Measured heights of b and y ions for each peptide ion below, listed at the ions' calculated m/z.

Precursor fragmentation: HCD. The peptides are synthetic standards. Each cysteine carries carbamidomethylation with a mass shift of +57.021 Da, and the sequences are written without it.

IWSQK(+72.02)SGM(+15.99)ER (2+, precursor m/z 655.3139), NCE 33
175.119/90 y1
300.171/266 b2
304.162/42 y2
387.203/52 b3
462.216/35 y7(2+)
505.732/38 y8(2+)
508.218/150 y4
595.250/331 y5
598.772/32 y9(2+)
795.367/287 y6
859.431/122 b7
923.425/148 y7
1010.457/1000 y8
1196.536/72 y9

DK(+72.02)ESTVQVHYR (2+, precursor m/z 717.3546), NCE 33
175.119/311 y1
316.150/640 b2
338.182/250 y2
445.193/430 b3
475.241/431 y3
495.262/34 y8(2+)
532.225/34 b4
574.310/268 y4
659.841/43 y10(2+)
702.368/468 y5
801.437/335 y6
902.484/292 y7
989.516/1000 y8
1096.527/27 b9
1118.559/892 y9

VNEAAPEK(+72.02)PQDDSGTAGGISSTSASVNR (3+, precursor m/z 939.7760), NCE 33
175.119/153 y1
214.119/163 b2
289.162/84 y2
343.161/169 b3
414.198/181 b4
475.262/169 y4
485.235/181 b5
546.299/135 y5
633.331/185 y6
734.379/212 y7
821.411/286 y8
908.443/1000 y9
911.447/130 b8
953.940/183 y20(2+)
1021.527/96 y10
1053.999/86 y21(2+)
1078.549/213 y11
1118.520/60 y22(2+)
1135.570/492 y12
1136.558/328 b10
1167.046/124 y23(2+)
1206.607/249 y13
1307.655/78 y14
1364.676/56 y15
1451.708/85 y16

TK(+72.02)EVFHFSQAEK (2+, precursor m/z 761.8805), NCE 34
147.113/1000 y1
276.155/389 y2
302.171/876 b2
431.214/755 b3
562.283/239 y5
709.352/216 y6
846.410/405 y7
993.479/247 y8
1221.590/217 y10

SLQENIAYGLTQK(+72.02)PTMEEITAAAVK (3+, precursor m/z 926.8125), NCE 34
147.113/89 y1
201.123/75 b2
246.181/68 y2
317.218/90 y3
329.182/147 b3
388.255/88 y4
458.225/40 b4
459.293/84 y5
560.340/182 y6
572.267/80 b5
630.829/98 y12(2+)
673.424/64 y7
685.352/146 b6
730.887/82 y13(2+)
756.389/62 b7
802.467/119 y8
919.452/55 b8
930.493/28 y17(2+)
931.509/151 y9
976.473/53 b9
1062.550/127 y10
1089.557/21 b10
1163.598/122 y11
1190.605/40 b11
1260.650/1000 y12
1318.664/22 b12
1460.766/94 y13
1588.825/18 y14

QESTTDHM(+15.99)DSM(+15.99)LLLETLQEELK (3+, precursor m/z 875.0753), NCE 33
147.113/1000 y1
258.108/201 b2
260.197/104 y2
389.239/155 y3
759.425/91 y6
860.472/201 y7
989.515/135 y8
1102.599/258 y9

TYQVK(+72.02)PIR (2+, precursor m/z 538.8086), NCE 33
175.119/211 y1
265.118/164 b2
288.203/23 y2
293.190/15 y4(2+)
342.724/10 y5(2+)
385.256/505 y3
393.177/135 b3
406.753/22 y6(2+)
488.285/9 y7(2+)
492.245/26 b4
585.372/462 y4
684.440/667 y5
812.499/1000 y6
975.562/44 y7

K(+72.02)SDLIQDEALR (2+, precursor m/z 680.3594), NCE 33
175.119/382 y1
288.155/395 b2
288.203/99 y2
359.240/167 y3
403.182/1000 b3
488.283/500 y4
516.266/238 b4
603.310/360 y5
731.368/972 y6
844.452/964 y7
957.536/490 y8
1072.563/952 y9
1159.595/790 y10

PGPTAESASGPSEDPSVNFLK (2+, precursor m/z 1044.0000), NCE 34
147.113/167 y1
155.081/179 b2
252.134/101 b3
260.197/192 y2
353.182/121 b4
407.265/150 y3
424.219/185 b5
521.308/295 y4
553.262/262 b6
620.377/99 y5
640.294/118 b7
707.409/60 y6
711.331/80 b8
798.363/99 b9
804.461/1000 y7
919.488/107 y8
1168.512/102 b13
1232.616/181 y11
1283.539/523 b14
1289.637/298 y12
1376.669/202 y13
1447.706/132 y14
1534.738/116 y15
1566.692/70 b17
1734.818/102 y17

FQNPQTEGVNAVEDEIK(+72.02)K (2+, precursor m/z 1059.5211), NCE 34
147.113/170 y1
276.134/1000 b2
347.229/927 y2
390.177/267 b3
460.313/252 y3
589.356/304 y4
704.383/278 y5
833.425/533 y6
864.936/84 y15(2+)
932.494/319 y7
1003.531/217 y8
1117.573/670 y9
1216.642/130 y10
1273.663/675 y11
1402.706/318 y12
1503.754/482 y13
1728.865/341 y15
1842.908/51 y16

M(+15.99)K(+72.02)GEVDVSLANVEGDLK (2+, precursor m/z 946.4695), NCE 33
147.113/285 y1
260.197/312 y2
348.159/996 b2
375.224/84 y3
405.180/438 b3
432.245/419 y4
534.223/546 b4
561.288/490 y5
633.291/70 b5
660.356/281 y6
748.318/191 b6
774.399/441 y7
845.436/511 y8
847.387/93 b7
934.419/85 b8
958.520/379 y9
1045.552/1000 y10
1144.621/535 y11
1259.648/975 y12
1358.716/526 y13
1487.759/166 y14
1544.780/710 y15